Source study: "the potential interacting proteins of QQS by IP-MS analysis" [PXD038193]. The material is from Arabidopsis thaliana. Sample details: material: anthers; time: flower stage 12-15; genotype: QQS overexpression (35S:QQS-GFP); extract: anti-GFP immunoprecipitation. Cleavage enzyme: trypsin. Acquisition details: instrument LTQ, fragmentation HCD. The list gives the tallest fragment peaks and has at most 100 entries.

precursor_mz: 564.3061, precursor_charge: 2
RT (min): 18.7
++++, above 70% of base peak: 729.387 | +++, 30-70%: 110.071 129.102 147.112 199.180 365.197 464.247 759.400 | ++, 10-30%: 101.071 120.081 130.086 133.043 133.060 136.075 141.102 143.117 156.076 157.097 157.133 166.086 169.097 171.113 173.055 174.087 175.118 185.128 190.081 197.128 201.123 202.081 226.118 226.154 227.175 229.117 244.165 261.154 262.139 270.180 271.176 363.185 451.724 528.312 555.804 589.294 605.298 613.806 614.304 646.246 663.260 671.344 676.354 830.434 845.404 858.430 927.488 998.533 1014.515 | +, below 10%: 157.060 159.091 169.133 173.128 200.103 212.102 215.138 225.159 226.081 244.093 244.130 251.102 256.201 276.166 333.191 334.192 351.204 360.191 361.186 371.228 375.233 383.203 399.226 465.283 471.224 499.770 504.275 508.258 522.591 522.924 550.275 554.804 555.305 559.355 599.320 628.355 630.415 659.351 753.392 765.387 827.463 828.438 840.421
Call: LGVEPQEVTR
Conf.: 99%
Other contenders: none close
PTMs: none; Chemical formula: C48H82N14O17; Theoretical neutral mass: 1126.5982 Da; Bond coverage: 8 of 9; Precursor neutral mass: 1126.598 Da
Assignments:
729.39: y6
365.20: y6++
175.12: y1
270.18: b3
143.12: a2
171.11: b2
858.43: y7
1014.52: y9
555.80: precursor-H2O++ iso1
101.07: immonium Q
276.17: y2
555.31: precursor-H2O++
840.42: y7-H2O
371.23: a4
399.23: b4
504.28: y4
375.23: y3